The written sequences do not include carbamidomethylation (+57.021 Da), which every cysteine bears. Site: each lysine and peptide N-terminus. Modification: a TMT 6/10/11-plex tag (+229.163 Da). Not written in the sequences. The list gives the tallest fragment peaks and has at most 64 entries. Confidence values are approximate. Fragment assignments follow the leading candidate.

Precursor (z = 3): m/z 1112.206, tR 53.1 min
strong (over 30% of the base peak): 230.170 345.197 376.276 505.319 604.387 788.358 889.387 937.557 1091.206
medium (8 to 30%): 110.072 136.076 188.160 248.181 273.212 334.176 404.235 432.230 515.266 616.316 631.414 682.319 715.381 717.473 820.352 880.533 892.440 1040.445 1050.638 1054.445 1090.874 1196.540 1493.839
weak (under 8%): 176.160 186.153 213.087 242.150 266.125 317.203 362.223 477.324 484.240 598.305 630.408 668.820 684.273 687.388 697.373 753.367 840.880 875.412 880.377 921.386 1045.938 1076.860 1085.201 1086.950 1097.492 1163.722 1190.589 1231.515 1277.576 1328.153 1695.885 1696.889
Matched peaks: y1 at 376.276; whole tag at 230.170; p-CH4SO 3+ isotope at 1091.206; b1 at 345.197; y3 at 604.387; y2 at 505.319; y6 at 937.557; p-CH4SO 3+ at 1090.874; y4 at 717.473; a2 at 404.235; y12 at 1493.839; b5-CH4SO at 715.381; y7 at 1050.638; b4-CH4SO at 616.316; b2 at 432.230; immonium Y at 136.076; b3-CH4SO at 515.266; y5 at 880.533; b11 2+ at 820.352; int IGY at 334.176; y8 at 1163.722; y21 2+ at 1328.153; b13 2+ at 921.386; a1 at 317.203; y14 isotope at 1696.889; int PD at 213.087; b6-CH4SO at 875.412; y14 at 1695.885
Matches:
  DSM[+15.9949]TVCW[+31.9898]NRPDSDGGSEIIGYIVEK (moderate, 80%)
Neutral mass: 3333.596 Da

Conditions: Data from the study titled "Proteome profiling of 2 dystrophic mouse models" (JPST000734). The sample comes from Mus musculus. For digestion, trypsin was used. The fragmentation method was HCD, and the measurements were made on Q Exactive.